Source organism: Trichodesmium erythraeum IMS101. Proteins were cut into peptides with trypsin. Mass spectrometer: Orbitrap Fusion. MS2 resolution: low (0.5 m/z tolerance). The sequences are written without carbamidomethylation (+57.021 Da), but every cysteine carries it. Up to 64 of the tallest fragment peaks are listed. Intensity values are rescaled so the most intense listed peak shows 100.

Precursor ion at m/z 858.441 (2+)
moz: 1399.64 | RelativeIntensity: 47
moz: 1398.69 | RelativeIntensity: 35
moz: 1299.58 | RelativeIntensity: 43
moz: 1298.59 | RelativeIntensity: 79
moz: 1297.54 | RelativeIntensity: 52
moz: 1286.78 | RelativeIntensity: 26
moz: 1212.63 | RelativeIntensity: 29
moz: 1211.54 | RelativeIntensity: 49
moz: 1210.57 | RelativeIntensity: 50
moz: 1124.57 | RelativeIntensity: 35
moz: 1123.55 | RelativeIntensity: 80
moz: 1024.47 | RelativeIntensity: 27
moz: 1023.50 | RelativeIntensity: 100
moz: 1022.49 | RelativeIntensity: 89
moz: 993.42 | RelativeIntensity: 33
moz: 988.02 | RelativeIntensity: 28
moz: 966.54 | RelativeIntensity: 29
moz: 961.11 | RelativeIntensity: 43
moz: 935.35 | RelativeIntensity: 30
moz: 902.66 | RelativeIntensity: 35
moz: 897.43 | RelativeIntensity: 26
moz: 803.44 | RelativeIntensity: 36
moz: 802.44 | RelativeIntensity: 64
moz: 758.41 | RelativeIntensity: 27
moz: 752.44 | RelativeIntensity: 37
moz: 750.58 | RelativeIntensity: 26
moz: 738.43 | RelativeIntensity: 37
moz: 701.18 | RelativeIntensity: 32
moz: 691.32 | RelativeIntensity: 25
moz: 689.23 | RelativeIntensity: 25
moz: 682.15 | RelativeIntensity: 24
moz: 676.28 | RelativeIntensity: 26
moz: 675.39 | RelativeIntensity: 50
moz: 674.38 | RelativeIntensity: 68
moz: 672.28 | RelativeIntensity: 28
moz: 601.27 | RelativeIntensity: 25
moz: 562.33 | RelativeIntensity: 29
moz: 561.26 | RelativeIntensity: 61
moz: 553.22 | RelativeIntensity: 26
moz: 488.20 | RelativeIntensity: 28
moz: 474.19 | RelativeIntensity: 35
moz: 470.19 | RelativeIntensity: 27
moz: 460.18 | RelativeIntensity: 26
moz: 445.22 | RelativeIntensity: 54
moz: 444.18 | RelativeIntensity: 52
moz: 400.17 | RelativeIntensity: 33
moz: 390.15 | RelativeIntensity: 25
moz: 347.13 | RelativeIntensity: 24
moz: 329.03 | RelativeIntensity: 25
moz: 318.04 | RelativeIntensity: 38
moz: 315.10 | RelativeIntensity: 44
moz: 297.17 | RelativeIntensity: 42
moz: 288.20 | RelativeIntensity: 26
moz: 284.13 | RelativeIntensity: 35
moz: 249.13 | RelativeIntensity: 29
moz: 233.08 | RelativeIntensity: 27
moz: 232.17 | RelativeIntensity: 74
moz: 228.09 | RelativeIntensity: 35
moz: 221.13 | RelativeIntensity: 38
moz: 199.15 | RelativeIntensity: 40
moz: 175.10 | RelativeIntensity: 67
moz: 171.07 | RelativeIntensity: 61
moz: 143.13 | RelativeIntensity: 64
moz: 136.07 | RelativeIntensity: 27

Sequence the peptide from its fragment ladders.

The precursor at m/z 858.441, charge 2+, has a neutral mass of 1714.867 Da.

y series, C-terminal residue first, counted from water plus a proton (19.018):
y1 175.10: +156.08 = R
y2 288.20: +113.10 = L/I
y3 474.19: +185.99 = W
y4 561.26: +87.07 = S
y5 674.38: +113.12 = L/I
y6 802.44: +128.06 = K/Q
y8 1022.49: +220.05 = a gap, perhaps G + Y
y9 1123.55: +101.06 = T
y10 1210.57: +87.02 = S
y11 1297.54: +86.97 = S
y12 1398.69: +101.15 = T
Subtracting the last y ion from MH+: 317.18 = a gap, perhaps M + W

From a start of one proton (1.007), the b ions read from the N-terminal end:
b2 171.07: +170.06 = a gap, perhaps A + V, or G + L/I
b3 318.04: +146.97 = F

That gives <170.06>FTSST<220.05>(K/Q)LSWLR; these steps do not settle the rest. Leu and Ile weigh the same, so both are written L.

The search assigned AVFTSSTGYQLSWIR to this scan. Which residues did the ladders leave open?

Gap 170.06 -> AV (170.106)
Gap 220.05 -> GY (220.085)
The peptide's calculated mass is 1714.868 Da.

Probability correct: 99%
Assignments:
m/z 136.07: Imm-Y
m/z 143.13: a2
m/z 171.07: b2
m/z 175.10: y1
m/z 288.20: y2
m/z 318.04: b3
m/z 474.19: y3
m/z 488.20: b5-18
m/z 553.22: y9-18^2+
m/z 561.26: y4
m/z 562.33: y4 iso1
m/z 674.38: y5
m/z 802.44: y6
m/z 803.44: y6 iso1
m/z 1022.49: y8
m/z 1123.55: y9
m/z 1124.57: y9 iso1
m/z 1210.57: y10
m/z 1297.54: y11
m/z 1398.69: y12